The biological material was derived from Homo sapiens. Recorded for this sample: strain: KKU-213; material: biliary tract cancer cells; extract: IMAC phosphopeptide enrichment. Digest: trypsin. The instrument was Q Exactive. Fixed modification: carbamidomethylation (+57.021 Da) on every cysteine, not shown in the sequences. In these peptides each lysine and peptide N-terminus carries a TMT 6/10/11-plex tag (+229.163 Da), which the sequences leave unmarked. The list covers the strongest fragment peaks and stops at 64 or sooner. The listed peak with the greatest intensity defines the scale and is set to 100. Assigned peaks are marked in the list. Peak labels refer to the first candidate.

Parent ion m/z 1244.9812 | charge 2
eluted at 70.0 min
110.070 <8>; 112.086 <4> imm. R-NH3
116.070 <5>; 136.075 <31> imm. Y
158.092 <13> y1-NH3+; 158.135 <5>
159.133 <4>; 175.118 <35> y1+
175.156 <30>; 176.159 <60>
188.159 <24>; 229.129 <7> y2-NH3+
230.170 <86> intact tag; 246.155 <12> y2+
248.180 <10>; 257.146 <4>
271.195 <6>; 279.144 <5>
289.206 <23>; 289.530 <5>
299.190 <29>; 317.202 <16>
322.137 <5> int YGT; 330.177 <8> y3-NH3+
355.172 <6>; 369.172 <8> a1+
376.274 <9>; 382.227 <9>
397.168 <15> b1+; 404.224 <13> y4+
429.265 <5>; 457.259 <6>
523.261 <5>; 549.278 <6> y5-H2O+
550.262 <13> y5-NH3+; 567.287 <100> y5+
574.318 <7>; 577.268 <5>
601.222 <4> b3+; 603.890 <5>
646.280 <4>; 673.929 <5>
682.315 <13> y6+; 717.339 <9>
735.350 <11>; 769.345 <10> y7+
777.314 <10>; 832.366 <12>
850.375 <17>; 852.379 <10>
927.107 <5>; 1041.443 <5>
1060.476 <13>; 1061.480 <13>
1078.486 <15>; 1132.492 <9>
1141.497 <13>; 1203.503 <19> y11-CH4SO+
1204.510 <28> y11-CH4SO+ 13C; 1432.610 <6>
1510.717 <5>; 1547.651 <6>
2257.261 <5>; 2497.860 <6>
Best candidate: S[+79.9663]M[+15.9949]GYDDLDYGM[+15.9949]MSDYGTAR, probability 50%; or S[+79.9663]M[+15.9949]GYDDLDYGMM[+15.9949]SDYGTAR, probability 35%
Same sequence; the site is what is uncertain.
Protein's organism: Homo sapiens
Precursor neutral mass: 2487.948 Da